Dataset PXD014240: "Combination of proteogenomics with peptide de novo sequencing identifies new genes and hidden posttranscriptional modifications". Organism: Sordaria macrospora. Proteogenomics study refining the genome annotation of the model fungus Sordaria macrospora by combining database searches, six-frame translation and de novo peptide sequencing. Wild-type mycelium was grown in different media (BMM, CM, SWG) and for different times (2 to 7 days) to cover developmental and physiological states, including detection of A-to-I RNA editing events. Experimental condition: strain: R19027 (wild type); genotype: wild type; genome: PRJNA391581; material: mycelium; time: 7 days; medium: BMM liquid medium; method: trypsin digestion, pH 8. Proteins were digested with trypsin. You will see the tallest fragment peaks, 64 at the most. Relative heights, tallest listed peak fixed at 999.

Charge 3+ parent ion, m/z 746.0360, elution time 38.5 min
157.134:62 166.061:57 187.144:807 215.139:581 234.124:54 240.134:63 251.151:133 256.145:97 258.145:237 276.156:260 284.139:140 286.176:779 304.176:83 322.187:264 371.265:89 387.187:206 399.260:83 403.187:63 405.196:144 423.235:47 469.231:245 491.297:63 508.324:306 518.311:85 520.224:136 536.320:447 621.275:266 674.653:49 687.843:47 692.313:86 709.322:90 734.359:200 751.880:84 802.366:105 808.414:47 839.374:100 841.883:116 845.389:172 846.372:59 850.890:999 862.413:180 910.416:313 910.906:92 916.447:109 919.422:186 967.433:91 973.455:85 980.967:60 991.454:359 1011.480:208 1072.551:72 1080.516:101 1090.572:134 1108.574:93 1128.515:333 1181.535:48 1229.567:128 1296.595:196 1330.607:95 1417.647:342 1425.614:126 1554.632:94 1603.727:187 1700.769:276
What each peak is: a2 at 187.144 | b2 at 215.139 | int IH at 251.151 | int PW-CO at 256.145 | y2-H2O at 258.145 | y2 at 276.156 | int PW at 284.139 | b3 at 286.176 | int AIH at 322.187 | a4 at 371.265 | y3-H2O at 387.187 | b4 at 399.260 | y3 at 405.196 | a5 at 508.324 | b5-H2O at 518.311 | y4 at 520.224 | b5 at 536.320 | y5 at 621.275 | y17^3 at 674.653 | b12^2 at 687.843 | y12^2 at 709.322 | y6 at 734.359 | b13^2 at 751.880 | y13^2 at 802.366 | b14^2 at 808.414 | y14-H2O^2 at 841.883 | y7-NH3 at 845.389 | y14^2 at 850.890 | y7 at 862.413 | y15-H2O^2 at 910.416 | y15-NH3^2 at 910.906 | b16^2 at 916.447 | y15^2 at 919.422 | y8-H2O at 973.455 | b17^2 at 980.967 | y8 at 991.454 | y17^2 at 1011.480 | b10-H2O at 1090.572 | b10 at 1108.574 | y9 at 1128.515 | y10 at 1229.567 | y11 at 1330.607 | y12 at 1417.647 | y13 at 1603.727 | y14 at 1700.769
Possible peptides:
1. TLAIHPWSTTHEQLTDEEK | 99%
PTMs: none
Mass error: +2.4 ppm
Matched intensity: 86%
Bonds covered: 16 of 18
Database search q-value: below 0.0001
Protein: O-acetylhomoserine aminocarboxypropyltransferase (SMACR_02379, A0A8S8ZSU4)
Residues: 375-393
Protein's organism: Sordaria macrospora
Residues whose order the peaks leave open: T1-L2, E18-K19